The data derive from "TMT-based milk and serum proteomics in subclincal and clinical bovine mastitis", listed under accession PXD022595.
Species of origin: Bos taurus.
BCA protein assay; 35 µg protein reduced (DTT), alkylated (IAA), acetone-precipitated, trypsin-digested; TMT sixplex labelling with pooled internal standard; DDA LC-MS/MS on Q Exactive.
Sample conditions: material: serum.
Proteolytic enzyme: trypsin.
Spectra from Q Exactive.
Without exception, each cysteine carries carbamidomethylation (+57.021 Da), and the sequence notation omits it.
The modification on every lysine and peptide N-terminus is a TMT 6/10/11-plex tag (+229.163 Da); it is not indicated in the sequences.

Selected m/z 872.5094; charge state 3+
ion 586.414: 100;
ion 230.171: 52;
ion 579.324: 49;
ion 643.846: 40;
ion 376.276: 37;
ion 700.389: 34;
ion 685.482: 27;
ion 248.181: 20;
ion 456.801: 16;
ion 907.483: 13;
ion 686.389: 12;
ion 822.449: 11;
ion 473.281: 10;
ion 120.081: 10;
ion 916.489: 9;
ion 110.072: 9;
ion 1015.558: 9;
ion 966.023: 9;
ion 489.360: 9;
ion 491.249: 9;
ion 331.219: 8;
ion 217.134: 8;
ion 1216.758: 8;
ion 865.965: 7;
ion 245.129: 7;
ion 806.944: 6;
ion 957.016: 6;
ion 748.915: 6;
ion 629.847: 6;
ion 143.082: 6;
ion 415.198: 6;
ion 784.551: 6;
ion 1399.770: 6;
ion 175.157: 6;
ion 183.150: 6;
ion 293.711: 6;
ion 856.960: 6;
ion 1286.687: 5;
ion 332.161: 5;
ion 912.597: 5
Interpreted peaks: 120.081 imm(F), 217.134 internal PF-CO, 230.171 whole tag, 245.129 internal PF, 293.711 y3 2+, 331.219 b1, 332.161 internal PFS, 376.276 y1, 473.281 b4 2+, 489.360 y2, 491.249 b2, 579.324 b6 2+, 586.414 y3, 643.846 b7 2+, 685.482 y4, 700.389 b8 2+, 748.915 b9 2+, 784.551 y5, 822.449 b10 2+, 856.960 b11-H2O 2+, 865.965 b11 2+, 907.483 b12-H2O 2+, 916.489 b12 2+, 957.016 b13-H2O 2+, 966.023 b13 2+, 1015.558 b14 2+, 1216.758 y9, 1286.687 b7, 1399.770 b8
Sequences that fit: {"TCPKPDELPFSTVVPLK": "high"}
Elemental formula: C112[13C]12H202N23[15N]3O32S; Calculated mass: 2614.5013 Da; Matched intensity: 84%; From protein: Beta-2-glycoprotein 1 (APOH, P17690); Position in protein: 22-38; Species: Bos taurus; Residues the ladder does not order: P3-K4, P5-D6